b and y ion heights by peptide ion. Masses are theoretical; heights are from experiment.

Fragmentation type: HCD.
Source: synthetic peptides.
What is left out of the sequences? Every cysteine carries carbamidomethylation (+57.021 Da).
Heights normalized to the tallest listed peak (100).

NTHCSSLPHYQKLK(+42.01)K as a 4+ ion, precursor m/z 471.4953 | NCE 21
• 216.098 (3) (b2)
• 317.218 (1) (y2)
• 344.129 (3) (b6++)
• 361.882 (15) (y8+++)
• 400.671 (3) (b7++)
• 425.263 (2) (y6++)
• 430.302 (1) (y3)
• 493.793 (7) (y7++)
• 510.941 (5) (y12+++)
• 542.319 (100) (y8++)
• 556.628 (26) (y13+++)
• 579.623 (5) (b14+++)
• 590.310 (24) (y14+++)
• 598.861 (7) (y9++)
• 642.377 (7) (y10++)
• 685.893 (1) (y11++)
• 687.252 (11) (b6)
• 765.909 (3) (y12++)
• 800.336 (2) (b7)
• 849.519 (3) (y6)

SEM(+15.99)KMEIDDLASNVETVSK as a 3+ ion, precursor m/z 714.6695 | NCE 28
• 147.113 (11) (y1)
• 217.082 (24) (b2)
• 234.145 (20) (y2)
• 333.213 (7) (y3)
• 432.227 (2) (y8++)
• 433.193 (4) (b7++)
• 434.261 (18) (y4)
• 490.707 (7) (b8++)
• 548.220 (58) (b9++)
• 563.304 (29) (y5)
• 604.762 (13) (b10++)
• 639.315 (2) (y12++)
• 640.281 (9) (b11++)
• 662.372 (27) (y6)
• 752.295 (18) (b6)
• 776.415 (33) (y7)
• 790.353 (4) (b14++)
• 863.447 (100) (y8)
• 865.379 (18) (b7)
• 934.484 (87) (y9)
• 963.463 (2) (y17++)
• 980.406 (9) (b8)
• 1047.568 (4) (y10)
• 1095.433 (53) (b9)
• 1162.595 (2) (y11)
• 1208.517 (4) (b10)
• 1277.622 (7) (y12)

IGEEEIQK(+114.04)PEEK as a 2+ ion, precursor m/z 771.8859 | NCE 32
• 147.113 (10) (y1)
• 171.113 (16) (b2)
• 276.155 (15) (y2)
• 300.155 (17) (b3)
• 429.198 (7) (b4)
• 502.251 (100) (y4)
• 558.241 (16) (b5)
• 715.344 (6) (y11++)
• 744.389 (39) (y5)
• 872.447 (22) (y6)
• 985.531 (20) (y7)
• 1041.521 (8) (b8)
• 1114.574 (16) (y8)
• 1243.616 (10) (y9)
• 1429.681 (7) (y11)